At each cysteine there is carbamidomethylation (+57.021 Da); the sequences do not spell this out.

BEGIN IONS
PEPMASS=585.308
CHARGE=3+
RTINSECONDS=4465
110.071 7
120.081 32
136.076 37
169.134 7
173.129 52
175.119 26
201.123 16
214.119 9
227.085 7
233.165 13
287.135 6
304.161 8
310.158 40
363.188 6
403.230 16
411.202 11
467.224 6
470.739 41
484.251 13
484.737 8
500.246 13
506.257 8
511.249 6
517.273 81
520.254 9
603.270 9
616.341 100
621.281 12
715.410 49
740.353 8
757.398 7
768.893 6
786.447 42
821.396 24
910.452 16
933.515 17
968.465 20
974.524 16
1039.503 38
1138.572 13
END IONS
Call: SLEHK[Biotin]FAVVNVER, 90%
Modifications: biotinylation on K5
Elemental formula: C78H124N22O22S
Theoretical neutral mass: 1752.8981 Da
Share of listed intensity explained: 74%
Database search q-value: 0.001
Interpreted peaks: 110.071 [H immonium] | 120.081 [F immonium] | 173.129 [a2] | 175.119 [y1] | 201.123 [b2] | 214.119 [internal-VN] | 287.135 [y2-NH3] | 304.161 [y2] | 403.230 [y3] | 411.202 [b5^2] | 467.224 [b4] | 484.737 [b6^2] | 500.246 [y4-NH3] | 511.249 [b7-H2O^2] | 517.273 [y4] | 520.254 [b7^2] | 603.270 [internal-EHK[Biotin]-H2O] | 616.341 [y5] | 621.281 [internal-EHK[Biotin]] | 715.410 [y6] | 786.447 [y7] | 821.396 [b5] | 933.515 [y8] | 968.465 [b6] | 1039.503 [b7] | 1138.572 [b8]

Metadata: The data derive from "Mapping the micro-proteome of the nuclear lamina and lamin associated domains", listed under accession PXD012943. The sample was prepared from Mus musculus. Enzyme: trypsin. Note that the data were acquired on LTQ Orbitrap with HCD fragmentation.